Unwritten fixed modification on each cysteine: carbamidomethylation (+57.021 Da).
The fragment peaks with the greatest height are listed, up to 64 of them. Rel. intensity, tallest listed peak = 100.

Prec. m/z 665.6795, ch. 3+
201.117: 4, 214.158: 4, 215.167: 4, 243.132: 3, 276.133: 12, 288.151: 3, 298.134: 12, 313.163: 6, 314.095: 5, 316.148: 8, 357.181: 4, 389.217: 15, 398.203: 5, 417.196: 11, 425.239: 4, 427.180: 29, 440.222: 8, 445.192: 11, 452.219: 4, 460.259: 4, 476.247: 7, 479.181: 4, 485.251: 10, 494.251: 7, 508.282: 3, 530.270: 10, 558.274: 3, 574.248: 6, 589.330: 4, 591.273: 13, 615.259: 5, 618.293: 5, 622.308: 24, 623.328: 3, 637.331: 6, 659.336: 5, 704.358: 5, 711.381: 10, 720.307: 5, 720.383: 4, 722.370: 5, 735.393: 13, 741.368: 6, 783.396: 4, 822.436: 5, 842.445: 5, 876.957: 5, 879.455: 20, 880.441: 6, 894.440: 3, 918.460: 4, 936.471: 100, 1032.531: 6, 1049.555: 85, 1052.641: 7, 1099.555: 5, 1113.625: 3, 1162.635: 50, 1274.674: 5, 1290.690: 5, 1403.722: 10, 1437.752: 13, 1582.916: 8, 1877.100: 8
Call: LEDSIFQILGGSIHYFR
Confidence: 99%
Also possible: none in contention
PTMs: none
Molecular formula: C93H139N23O26
Calculated monoisotopic mass: 1994.0262 Da
Source protein: Beta-galactosidase-1-like protein 2 (Glb1l2, Q3UPY5)
Position in protein: 56-72
Neutral mass: 1994.017 Da
Peak annotations: y8 = 936.471 | y9 = 1049.555 | y10 = 1162.635 | b4-H2O = 427.180 | y4 = 622.308 | y7 = 879.455 | int IFQ = 389.217 | y5 = 735.393 | y12 = 1437.752 | int FQ = 276.133 | a4 = 417.196 | b4 = 445.192 | y3 = 485.251 | y7^2 = 440.222 | int DSI = 316.148 | int SIFQ = 476.247 | y11-NH3^2 = 637.331 | y9-NH3 = 1032.531 | y6 = 822.436 | y15^2 = 876.957 | y11 = 1290.690 | b10-NH3 = 1099.555 | y8-H2O = 918.460 | b2 = 243.132 | b5 = 558.274

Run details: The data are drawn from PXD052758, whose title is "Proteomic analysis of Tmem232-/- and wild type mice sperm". Taxonomy: Mus musculus. Experimental condition: material: sperm from caudal epididymis; time: 8 weeks old; multiplexed genotypes: Tmem232 knockout and wild type. Enzymatic digestion was performed using trypsin. Data were collected on timsTOF Pro. The software merged each recognised isotope cluster into one peak at charge 1.